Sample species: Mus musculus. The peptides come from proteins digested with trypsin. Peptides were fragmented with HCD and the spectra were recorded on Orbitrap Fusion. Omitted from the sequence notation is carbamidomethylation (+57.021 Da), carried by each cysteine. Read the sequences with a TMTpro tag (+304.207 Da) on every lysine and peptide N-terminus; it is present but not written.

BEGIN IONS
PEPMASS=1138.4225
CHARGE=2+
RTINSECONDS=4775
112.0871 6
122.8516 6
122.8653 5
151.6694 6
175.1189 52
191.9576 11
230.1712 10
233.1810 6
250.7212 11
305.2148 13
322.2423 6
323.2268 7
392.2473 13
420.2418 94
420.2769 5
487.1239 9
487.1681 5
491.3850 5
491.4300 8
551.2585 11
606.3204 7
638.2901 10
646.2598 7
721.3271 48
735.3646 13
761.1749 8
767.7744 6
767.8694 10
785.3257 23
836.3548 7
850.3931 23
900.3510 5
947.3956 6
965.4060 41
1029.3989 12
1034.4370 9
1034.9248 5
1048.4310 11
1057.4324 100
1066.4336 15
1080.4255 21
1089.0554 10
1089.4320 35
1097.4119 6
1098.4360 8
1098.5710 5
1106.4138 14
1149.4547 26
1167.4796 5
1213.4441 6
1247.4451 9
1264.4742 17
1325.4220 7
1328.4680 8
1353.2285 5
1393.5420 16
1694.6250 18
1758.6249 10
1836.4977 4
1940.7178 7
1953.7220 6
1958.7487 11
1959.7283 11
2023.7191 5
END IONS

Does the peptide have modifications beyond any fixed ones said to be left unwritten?
Yes, namely phosphorylation on S6 and oxidation on M10.

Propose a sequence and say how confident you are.
DWEDDS[+79.9663]DEDM[+15.9949]SNFDR [0.99]

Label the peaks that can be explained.
175.12 y1 +R, 551.26 y4 +NFD, 638.29 y5 +S, 785.33 y6 +M[+15.9949], 900.35 y7 +D, 1029.40 y8 +E, 420.24 b1 +D, 606.32 b2 +W, 735.36 b3 +E, 850.39 b4 +D, 1247.45 b7 +DS[+79.9663]D, 721.33 y6-CH4SO, 836.35 y7-CH4SO, 1080.43 y9-CH4SO, 1213.44 y10-H3PO4, 1328.47 y11-H3PO4, 1758.62 y14-H3PO4, 1034.44 b6-H3PO4, 1393.54 b9-H3PO4, 392.25 a1, 1089.43 precursor-H3PO4(2+), 1106.41 precursor-CH4SO(2+), 112.09 immonium R-NH3, 305.21 cleaved tag